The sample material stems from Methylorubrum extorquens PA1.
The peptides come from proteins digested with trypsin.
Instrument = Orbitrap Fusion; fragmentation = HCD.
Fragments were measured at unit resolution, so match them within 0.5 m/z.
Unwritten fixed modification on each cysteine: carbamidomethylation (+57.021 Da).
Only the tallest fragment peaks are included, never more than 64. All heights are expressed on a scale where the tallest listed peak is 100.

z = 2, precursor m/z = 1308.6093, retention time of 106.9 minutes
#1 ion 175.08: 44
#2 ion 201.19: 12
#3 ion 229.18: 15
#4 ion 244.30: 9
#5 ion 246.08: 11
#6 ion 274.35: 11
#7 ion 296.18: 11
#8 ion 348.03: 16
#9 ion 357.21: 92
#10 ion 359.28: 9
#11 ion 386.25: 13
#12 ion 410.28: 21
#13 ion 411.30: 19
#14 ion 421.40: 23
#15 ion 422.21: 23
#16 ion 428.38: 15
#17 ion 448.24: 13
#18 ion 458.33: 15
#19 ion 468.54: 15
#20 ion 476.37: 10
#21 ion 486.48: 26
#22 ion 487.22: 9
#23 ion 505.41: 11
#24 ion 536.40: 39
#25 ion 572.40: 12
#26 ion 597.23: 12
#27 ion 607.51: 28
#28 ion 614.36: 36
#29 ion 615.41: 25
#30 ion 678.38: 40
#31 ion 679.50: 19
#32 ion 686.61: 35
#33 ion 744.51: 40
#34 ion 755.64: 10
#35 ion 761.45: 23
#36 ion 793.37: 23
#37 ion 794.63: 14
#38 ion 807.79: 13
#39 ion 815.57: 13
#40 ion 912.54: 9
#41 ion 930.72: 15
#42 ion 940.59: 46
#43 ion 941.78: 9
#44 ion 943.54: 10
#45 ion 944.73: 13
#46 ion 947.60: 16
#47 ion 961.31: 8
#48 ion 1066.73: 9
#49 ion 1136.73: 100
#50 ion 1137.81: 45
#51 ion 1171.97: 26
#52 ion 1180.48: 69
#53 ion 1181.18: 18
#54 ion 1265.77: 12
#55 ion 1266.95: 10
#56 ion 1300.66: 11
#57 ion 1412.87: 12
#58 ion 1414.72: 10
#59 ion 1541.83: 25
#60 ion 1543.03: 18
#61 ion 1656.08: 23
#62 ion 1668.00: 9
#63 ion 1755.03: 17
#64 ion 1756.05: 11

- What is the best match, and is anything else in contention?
  AGEPMQFTVNEFEPVFDAADFVR (confidence 99%)

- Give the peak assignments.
  y1	175.08
y2	274.35
y3	421.40
a5	458.33
y4	536.40
y5	607.51
b6	614.36
y6	678.38
y6 13C	679.50
b7-NH3	744.51
b7	761.45
y7	793.37
y8	940.59
y8 13C	941.78
b9-H2O	943.54
y10	1136.73
y10 13C	1137.81
y20++	1180.48
y11	1265.77
y11 13C	1266.95
y12	1412.87
y13	1541.83
y13 13C	1543.03
y15	1755.03
y15 13C	1756.05

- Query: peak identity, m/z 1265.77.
  Ion: y11. m/z: 1265.77. Corresponds to the last 11 residues (EPVFDAADFVR), charge 1+.

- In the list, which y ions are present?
  y1, y2, y3, y4, y5, y6, y7, y8, y10, y11, y12, y13, y15 and y20.